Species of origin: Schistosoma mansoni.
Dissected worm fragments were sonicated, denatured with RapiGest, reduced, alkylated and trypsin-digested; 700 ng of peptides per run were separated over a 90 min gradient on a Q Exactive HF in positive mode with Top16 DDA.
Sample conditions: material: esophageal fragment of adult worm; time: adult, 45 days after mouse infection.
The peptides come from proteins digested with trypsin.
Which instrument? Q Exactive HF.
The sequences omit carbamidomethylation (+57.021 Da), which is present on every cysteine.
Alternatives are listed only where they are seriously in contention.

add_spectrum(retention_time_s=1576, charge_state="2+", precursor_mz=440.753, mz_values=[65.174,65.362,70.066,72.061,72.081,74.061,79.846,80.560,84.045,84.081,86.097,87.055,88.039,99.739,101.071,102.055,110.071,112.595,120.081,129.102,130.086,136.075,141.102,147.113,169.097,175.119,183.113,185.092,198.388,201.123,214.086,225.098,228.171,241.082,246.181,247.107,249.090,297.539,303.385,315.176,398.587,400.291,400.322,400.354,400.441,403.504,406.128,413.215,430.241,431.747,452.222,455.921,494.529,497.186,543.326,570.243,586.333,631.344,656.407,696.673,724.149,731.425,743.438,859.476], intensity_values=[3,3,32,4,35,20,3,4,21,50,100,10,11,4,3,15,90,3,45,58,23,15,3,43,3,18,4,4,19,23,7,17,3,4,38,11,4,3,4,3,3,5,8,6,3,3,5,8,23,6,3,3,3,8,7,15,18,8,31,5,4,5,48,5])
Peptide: HSLIPASR, high, 99%
PTMs: none; Monoisotopic mass: 879.4926 Da; Intensity explained: 38%; Bond coverage: 5 of 7; Neutral mass: 879.491 Da; Residues the ladder does not order: P5-S7
Fragment annotation: imm(L/I) 86.097; imm(H) 110.071; y7 743.438; imm(P) 70.066; y6 656.407; y4 430.241; y1 175.119; b2 225.098; y4-NH3 413.215; y5 543.326; parent-H2O^2 431.747; y3-H2O 315.176